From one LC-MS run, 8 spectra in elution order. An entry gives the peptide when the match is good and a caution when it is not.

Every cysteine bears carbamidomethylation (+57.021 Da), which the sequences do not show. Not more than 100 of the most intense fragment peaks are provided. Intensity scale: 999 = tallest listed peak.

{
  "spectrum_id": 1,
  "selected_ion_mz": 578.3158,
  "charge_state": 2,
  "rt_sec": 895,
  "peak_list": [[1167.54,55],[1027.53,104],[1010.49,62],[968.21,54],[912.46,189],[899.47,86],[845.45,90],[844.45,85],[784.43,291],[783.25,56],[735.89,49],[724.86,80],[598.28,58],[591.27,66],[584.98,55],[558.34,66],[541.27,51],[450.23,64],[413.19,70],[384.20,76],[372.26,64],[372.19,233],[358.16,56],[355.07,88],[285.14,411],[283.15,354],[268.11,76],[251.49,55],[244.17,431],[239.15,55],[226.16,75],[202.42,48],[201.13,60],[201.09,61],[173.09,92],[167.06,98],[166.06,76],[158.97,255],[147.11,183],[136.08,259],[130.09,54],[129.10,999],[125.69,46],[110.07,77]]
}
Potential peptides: {"KQDPEWKPK": 0.99}
Fragment ions: 129.10 y1-H2O, 244.17 y2, 784.43 y6, 372.19 b3, 912.46 b7, 147.11 y1, 1027.53 y8, 899.47 y7, 384.20 y6-NH3^2, 226.16 y2-H2O, 413.19 PEW internal, 558.34 y4, 450.23 y7^2, 372.26 y3, 1010.49 y8-NH3, 598.28 b5, 239.15 b2-H2O, 130.09 y1-NH3

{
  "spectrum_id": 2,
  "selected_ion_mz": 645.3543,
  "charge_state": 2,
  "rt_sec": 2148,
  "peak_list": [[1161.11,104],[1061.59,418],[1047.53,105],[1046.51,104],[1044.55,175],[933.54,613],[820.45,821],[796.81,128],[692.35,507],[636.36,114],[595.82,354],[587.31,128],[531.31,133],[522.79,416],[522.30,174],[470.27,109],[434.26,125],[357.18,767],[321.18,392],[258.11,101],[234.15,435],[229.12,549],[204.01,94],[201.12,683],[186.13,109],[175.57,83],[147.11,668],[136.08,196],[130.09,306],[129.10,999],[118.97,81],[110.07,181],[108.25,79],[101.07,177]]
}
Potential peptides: {"VEQLKEELSSK": 0.99}
Fragment ions: 129.10 y1-H2O, 820.45 y7, 357.18 b3, 201.12 a2, 147.11 y1, 933.54 y8, 229.12 b2, 692.35 y6, 234.15 y2, 1061.59 y9, 522.79 y9-NH3^2, 321.18 y3, 595.82 y10^2, 130.09 y1-NH3, 101.07 Imm-Q, 1044.55 y9-NH3, 522.30 y9-H2O^2, 587.31 y10-NH3^2, 434.26 y4, 258.11 EQ internal

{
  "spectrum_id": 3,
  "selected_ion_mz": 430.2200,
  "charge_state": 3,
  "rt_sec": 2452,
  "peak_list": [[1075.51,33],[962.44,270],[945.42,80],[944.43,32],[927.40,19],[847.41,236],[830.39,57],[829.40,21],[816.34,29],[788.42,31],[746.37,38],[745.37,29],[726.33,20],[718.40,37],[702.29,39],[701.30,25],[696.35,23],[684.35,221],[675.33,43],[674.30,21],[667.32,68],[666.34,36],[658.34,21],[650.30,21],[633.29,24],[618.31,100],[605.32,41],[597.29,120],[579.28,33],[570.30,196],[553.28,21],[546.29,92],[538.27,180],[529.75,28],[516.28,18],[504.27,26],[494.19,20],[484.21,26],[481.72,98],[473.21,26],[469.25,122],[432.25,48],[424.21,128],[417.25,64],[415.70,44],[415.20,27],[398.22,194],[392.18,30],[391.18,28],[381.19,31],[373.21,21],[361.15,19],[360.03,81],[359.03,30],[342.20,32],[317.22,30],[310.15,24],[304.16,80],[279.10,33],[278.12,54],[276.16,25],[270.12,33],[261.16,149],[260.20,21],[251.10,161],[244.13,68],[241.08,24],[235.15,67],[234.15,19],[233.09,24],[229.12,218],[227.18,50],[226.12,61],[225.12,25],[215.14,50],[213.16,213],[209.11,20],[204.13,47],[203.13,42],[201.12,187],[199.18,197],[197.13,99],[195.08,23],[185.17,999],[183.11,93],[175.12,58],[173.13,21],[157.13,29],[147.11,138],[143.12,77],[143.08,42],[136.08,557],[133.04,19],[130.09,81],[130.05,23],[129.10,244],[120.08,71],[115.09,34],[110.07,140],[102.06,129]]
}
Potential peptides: {"VILDYNTAHNK with an M+1 precursor": 0.90}
Fragment ions: 185.17 a2, 136.08 Imm-Y, 962.44 y8, 129.10 y1-H2O, 847.41 y7, 684.35 y6, 229.12 LD internal, 213.16 b2, 199.18 IL-CO internal, 570.30 y5, 398.22 y3, 201.12 LD-CO internal, 538.27 y9^2, 251.10 DY-CO internal, 261.16 y2, 110.07 Imm-H, 147.11 y1, 424.21 y7^2, 469.25 y4, 481.72 y8^2, 130.09 y1-NH3, 945.42 y8-NH3, 667.32 y6-NH3, 244.13 y2-NH3, 830.39 y7-NH3, 278.12 YN internal, 227.18 IL internal, 415.70 y7-NH3^2, 666.34 y6-H2O, 279.10 DY internal, 1075.51 y9, 342.20 ILD internal, 944.43 y8-H2O, 381.19 y3-NH3, 392.18 LDY internal, 529.75 y9-NH3^2, 415.20 y7-H2O^2, 473.21 y8-NH3^2, 310.15 TAH internal, 553.28 y5-NH3, 829.40 y7-H2O, 209.11 AH internal, 494.19 DYNT internal

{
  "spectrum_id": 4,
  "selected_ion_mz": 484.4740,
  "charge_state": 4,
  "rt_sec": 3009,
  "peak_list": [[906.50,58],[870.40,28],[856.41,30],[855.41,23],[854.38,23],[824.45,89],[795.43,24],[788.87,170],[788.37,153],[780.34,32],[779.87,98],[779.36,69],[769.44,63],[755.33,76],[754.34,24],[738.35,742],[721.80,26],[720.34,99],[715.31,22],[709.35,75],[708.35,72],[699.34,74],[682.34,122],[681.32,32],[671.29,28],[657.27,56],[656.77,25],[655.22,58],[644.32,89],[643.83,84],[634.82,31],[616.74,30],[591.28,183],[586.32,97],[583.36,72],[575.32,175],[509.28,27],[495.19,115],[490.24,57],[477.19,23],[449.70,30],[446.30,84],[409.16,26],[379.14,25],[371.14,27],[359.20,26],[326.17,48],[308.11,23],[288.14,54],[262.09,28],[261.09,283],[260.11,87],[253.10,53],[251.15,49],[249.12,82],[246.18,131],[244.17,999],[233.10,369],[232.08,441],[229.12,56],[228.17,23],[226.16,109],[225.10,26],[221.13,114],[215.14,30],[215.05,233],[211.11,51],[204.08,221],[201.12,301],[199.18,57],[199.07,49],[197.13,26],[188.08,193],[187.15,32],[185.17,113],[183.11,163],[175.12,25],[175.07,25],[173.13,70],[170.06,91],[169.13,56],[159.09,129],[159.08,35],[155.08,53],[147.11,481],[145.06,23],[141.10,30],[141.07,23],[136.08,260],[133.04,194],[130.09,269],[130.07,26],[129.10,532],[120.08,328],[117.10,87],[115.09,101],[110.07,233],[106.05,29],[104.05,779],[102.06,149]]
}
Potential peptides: {"MEVCEN[Deamidated]HQHWHTVVK": 0.90, "MEVCENHQ[Deamidated]HWHTVVK": 0.05}
Fragment ions (first sequence): 104.05 Imm-M, 129.10 y1-H2O, 147.11 y1, 233.10 a2, 261.09 b2, 130.09 y1-NH3, 110.07 Imm-H, 133.04 Imm-C(cam), 788.87 y12^2 13C, 788.37 y12^2, 102.06 Imm-E, 246.18 y2, 159.09 Imm-W, 586.32 y9^2, 644.32 y10^2 13C, 643.83 y10^2, 446.30 y4, 699.34 y11-H2O^2, 708.35 y11^2, 583.36 y5, 173.13 y3^2, 779.36 y12-H2O^2, 769.44 y6, 906.50 y7, 634.82 y10-H2O^2, 215.14 y4-NH3^2, 509.28 y8-NH3^2, 228.17 y2-H2O

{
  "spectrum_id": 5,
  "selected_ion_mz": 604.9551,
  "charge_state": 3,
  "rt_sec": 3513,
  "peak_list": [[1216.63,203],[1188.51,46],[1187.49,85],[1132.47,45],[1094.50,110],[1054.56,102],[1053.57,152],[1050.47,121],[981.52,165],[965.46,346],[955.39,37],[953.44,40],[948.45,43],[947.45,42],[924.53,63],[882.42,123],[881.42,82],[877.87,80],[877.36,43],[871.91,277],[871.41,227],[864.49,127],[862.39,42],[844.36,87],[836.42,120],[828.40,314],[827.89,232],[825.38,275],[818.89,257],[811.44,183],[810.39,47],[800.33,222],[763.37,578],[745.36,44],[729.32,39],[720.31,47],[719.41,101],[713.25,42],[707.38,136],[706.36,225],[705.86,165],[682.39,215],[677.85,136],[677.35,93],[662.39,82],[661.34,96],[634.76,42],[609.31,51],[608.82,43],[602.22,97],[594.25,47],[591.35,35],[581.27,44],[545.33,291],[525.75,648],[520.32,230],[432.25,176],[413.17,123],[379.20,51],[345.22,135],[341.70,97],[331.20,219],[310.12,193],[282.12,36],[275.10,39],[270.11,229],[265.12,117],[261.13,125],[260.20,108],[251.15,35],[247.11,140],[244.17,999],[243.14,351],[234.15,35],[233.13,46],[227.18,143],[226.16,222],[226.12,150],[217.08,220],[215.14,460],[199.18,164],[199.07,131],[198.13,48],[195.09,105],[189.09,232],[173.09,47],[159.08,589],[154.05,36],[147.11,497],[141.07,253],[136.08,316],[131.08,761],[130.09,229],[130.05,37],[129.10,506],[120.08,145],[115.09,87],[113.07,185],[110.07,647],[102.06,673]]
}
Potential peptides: {"ASEN[Deamidated]GHYELEHLSTPK": 0.99}
Fragment ions: 244.17 y2, 131.08 a2, 102.06 Imm-E, 110.07 Imm-H, 159.08 b2, 763.37 y13^2, 129.10 y1-H2O, 147.11 y1, 215.14 EL-CO internal, 243.14 EL internal, 136.08 Imm-Y, 828.40 y14^2 13C, 545.33 y5, 871.91 y15^2 13C, 818.89 y14-H2O^2, 141.07 b2-H2O, 189.09 ST internal, 827.89 y14^2, 130.09 y1-NH3, 270.11 b3-H2O, 871.41 y15^2, 706.36 y12^2 13C, 226.16 y2-H2O, 217.08 SE internal, 682.39 y6, 1216.63 y10, 310.12 N[Deamidated]GH internal, 811.44 y7, 432.25 y4, 705.86 y12^2, 1053.57 y9, 677.85 y11^2 13C, 345.22 y3, 199.07 SE-H2O internal, 195.09 GH internal, 341.70 y6^2, 677.35 y11^2, 924.53 y8, 581.27 y15^3, 608.82 y10^2, 634.76 b11^2, 251.15 HL internal

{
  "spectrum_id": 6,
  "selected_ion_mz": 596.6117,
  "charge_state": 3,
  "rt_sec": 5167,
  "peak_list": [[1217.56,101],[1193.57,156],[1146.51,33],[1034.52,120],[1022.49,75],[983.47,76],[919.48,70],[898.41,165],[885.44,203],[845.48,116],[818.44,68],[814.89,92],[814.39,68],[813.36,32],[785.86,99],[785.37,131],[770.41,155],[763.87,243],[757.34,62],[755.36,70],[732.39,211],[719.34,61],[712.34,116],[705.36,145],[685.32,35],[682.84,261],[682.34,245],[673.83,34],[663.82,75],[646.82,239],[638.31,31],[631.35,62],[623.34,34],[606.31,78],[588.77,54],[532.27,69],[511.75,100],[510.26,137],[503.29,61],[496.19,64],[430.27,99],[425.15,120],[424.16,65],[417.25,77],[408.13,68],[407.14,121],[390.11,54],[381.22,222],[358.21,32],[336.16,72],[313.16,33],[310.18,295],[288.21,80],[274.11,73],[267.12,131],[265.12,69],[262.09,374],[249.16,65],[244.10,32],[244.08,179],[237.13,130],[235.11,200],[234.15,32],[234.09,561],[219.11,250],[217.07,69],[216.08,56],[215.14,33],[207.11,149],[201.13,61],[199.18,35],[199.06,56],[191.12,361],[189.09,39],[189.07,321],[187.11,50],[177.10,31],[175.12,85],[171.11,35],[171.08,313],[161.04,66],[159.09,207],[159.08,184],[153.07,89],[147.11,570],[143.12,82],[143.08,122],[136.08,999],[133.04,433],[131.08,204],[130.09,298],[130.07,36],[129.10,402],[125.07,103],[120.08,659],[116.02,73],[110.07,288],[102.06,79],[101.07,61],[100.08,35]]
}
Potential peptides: {"CTYAVGNHDFIEAYK": 0.99}
Fragment ions: 136.08 Imm-Y, 120.08 Imm-F, 147.11 y1, 234.09 a2, 133.04 a1, 129.10 y1-H2O, 262.09 b2, 130.09 y1-NH3, 310.18 y2, 110.07 Imm-H, 682.84 y12^2 13C, 682.34 y12^2, 763.87 y13^2, 646.82 y11^2, 381.22 y3, 885.44 y7, 235.11 YA internal, 244.08 b2-H2O, 1193.57 y10, 770.41 y6, 207.11 YA-CO internal, 510.26 y4, 237.13 TY-CO internal, 407.14 b3-H2O, 425.15 b3, 511.75 y8^2, 814.89 y14^2 13C, 143.12 AV-CO internal, 102.06 Imm-E, 1022.49 y8, 336.16 TYA internal, 755.36 y13-NH3^2, 265.12 TY internal, 814.39 y14^2, 424.16 GNHD internal, 496.19 b4, 588.77 y10-NH3^2, 171.11 AV internal, 623.34 y5, 673.83 y12-NH3^2, 638.31 y11-NH3^2

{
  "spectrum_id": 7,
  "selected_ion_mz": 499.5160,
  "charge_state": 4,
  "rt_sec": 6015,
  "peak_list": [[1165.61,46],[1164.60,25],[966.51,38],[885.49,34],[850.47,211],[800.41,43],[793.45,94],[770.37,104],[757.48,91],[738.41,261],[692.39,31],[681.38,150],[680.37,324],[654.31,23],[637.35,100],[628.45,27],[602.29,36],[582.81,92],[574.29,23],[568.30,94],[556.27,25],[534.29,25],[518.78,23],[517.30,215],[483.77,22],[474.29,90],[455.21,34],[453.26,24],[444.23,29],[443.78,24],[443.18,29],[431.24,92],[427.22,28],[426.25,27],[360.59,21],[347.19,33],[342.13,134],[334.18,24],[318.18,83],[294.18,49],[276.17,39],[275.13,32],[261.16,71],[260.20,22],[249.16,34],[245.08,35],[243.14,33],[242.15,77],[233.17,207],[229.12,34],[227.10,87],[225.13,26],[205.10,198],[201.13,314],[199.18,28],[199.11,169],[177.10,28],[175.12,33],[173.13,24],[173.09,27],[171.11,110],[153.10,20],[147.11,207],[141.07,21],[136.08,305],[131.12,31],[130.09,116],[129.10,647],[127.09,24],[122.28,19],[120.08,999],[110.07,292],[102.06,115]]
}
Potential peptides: {"TPEDIFKPTN[Deamidated]GIIHHFK": 0.99}
Fragment ions: 120.08 Imm-F, 129.10 y1-H2O, 110.07 Imm-H, 147.11 y1, 199.11 b2, 681.38 y5, 342.13 PED internal, 130.09 y1-NH3, 102.06 Imm-E, 171.11 a2, 568.30 y4, 431.24 y3, 582.81 y10^2, 294.18 y2, 276.17 y2-H2O, 966.51 y8, 602.29 PEDIF internal, 455.21 PEDI internal, 443.18 b4, 426.25 y7^2, 534.29 y9^2, 556.27 b5, 1164.60 y10, 574.29 y10-NH3^2, 483.77 y8^2

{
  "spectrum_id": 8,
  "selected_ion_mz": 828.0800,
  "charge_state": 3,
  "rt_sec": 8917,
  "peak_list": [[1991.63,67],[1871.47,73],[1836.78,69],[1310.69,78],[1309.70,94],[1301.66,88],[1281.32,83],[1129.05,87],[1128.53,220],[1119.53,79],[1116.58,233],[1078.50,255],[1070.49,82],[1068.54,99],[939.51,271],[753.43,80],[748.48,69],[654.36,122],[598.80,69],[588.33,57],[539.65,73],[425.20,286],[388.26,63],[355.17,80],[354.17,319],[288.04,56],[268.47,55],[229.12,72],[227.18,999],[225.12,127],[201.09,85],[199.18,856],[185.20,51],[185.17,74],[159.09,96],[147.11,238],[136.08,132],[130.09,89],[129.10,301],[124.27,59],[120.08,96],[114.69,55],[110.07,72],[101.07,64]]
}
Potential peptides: {"ILVSCNN[Deamidated]QQDLQEWVEHLQK": 0.20, "ILVSCN[Deamidated]NQQDLQEWVEHLQK": 0.15, "ILVSCNNQQDLQEWVEHLQK with an M+1 precursor": 0.15, "ILVSCNNQ[Deamidated]QDLQEWVEHLQK": 0.15, "something else": 0.35}
Fragment ions (first sequence): 227.18 b2, 199.18 a2, 129.10 y1-H2O, 939.51 y7, 147.11 y1, 1128.53 y18^2, 654.36 y5, 1068.54 y8, 159.09 Imm-W, 1309.70 y10, 130.09 y1-NH3, 1070.49 y17-NH3^2, 753.43 y6, 1119.53 y18-H2O^2, 110.07 Imm-H, 229.12 DL internal, 101.07 Imm-Q, 388.26 y3

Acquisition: The sample is from Homo sapiens. Recorded for this sample: material: cell line. Proteins were digested with trypsin. Fragmentation by HCD.